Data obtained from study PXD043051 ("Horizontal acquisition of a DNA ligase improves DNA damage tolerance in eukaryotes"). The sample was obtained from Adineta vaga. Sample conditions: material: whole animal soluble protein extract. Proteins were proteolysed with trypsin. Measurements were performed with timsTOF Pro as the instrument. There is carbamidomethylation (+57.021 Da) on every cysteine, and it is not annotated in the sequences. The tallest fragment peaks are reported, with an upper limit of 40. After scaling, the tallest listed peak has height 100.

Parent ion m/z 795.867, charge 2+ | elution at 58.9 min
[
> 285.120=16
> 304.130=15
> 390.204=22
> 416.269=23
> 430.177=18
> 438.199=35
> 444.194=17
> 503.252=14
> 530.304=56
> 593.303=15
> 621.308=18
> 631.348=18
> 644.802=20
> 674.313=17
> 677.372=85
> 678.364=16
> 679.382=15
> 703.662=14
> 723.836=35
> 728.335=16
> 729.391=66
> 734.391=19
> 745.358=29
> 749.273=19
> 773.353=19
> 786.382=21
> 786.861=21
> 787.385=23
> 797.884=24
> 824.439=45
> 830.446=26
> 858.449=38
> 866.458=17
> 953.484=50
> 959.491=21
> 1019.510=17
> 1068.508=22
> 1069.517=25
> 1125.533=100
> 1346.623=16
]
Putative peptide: GSTGYGDEFFNQIR (prob. 0.99)
Modified residues: none | Calculated monoisotopic mass: 1589.7110 Da | Backbone bonds with an ion: 8 of 13 | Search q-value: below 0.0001 | Precursor neutral mass: 1589.719 Da
Fragment assignments:
b_4-H2O: 285.120
y_4: 530.304
y_10(2+): 644.802
y_5: 677.372
y_12(2+): 723.836
b_8-H2O: 749.273
prec-H2O(2+): 786.861
y_6: 824.439
y_7: 953.484
y_8: 1068.508
y_8 isotope: 1069.517
y_9: 1125.533